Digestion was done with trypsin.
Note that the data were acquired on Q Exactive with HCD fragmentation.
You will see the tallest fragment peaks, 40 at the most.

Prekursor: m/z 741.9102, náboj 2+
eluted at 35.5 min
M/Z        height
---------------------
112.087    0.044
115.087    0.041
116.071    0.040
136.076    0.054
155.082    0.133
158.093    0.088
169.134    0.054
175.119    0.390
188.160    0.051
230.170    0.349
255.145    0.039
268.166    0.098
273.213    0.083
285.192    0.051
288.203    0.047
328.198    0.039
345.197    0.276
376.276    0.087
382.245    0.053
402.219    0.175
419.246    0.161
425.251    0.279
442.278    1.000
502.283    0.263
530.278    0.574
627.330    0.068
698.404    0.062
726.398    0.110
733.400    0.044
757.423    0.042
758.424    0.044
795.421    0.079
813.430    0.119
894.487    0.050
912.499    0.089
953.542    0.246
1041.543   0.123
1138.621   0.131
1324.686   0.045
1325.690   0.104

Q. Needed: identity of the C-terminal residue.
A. R, that is, arginine.

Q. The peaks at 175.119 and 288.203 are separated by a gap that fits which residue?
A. Observed difference: 113.084. Matching residue: leucine or isoleucine (L/I). Residue mass: 113.084.

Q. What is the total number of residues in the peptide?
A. Number of residues: 12.

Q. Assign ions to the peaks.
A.
mz,ion
112.087,Imm-R-17
155.082,internal-PG
158.093,y1-17
175.119,y1
230.170,intact tag
268.166,internal-PGL
288.203,y2
328.198,y3-17
345.197,b1
402.219,b2
425.251,y4-17
442.278,y4
502.283,a3
530.278,b3
627.330,b4
698.404,a5
726.398,b5
733.400,precursor-17^2
757.423,y7
795.421,b6-18
813.430,b6
894.487,b7-18
912.499,b7
953.542,y9
1041.543,b8
1138.621,y11

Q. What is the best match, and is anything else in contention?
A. (tmt)-DGQPVSVEPGLR (99%)